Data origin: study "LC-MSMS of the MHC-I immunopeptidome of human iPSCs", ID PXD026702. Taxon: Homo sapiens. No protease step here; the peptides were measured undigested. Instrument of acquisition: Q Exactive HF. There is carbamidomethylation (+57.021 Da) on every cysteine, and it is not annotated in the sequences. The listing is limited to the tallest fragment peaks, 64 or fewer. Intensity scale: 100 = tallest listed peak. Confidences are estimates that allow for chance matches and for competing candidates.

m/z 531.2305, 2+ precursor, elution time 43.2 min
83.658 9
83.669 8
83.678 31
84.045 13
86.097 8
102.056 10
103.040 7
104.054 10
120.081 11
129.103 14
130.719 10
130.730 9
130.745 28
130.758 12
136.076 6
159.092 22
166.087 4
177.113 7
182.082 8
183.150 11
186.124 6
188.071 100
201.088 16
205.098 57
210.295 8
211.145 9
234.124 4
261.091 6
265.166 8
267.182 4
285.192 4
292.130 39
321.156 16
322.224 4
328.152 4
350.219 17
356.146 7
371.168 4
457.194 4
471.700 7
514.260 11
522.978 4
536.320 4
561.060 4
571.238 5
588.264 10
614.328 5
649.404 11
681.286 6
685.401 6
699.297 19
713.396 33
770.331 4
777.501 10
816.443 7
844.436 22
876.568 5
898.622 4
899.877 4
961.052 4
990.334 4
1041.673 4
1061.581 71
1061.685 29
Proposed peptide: TPEENQASW
Probability correct: 99%
Modifications: none
Calculated mass: 1060.4462 Da
Mass error: +0.3 ppm
Share of listed intensity explained: 22%
Backbone bonds with an ion: 6 of 8
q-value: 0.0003
Protein match: Jupiter microtubule associated homolog 1 (JPT1, Q9UK76)
Location: 54-62
Residues whose order the peaks leave open: T1-E3
What each peak is: 205.098 y1+; 292.130 y2+; 328.152 b3+; 457.194 b4+; 571.238 b5+; 699.297 b6+; 770.331 b7+; 681.286 b6-H2O+; 84.045 Imm-E-H2O; 102.056 Imm-E; 159.092 Imm-W
Likely co-fragmented peptide: GKVKLVVRY, 2+, precursor 531.35. Ions: 182.082 y1+; 186.124 b2+; 285.192 b3+; 536.320 y4+; 649.404 y5+; 777.501 y6+; 876.568 y7+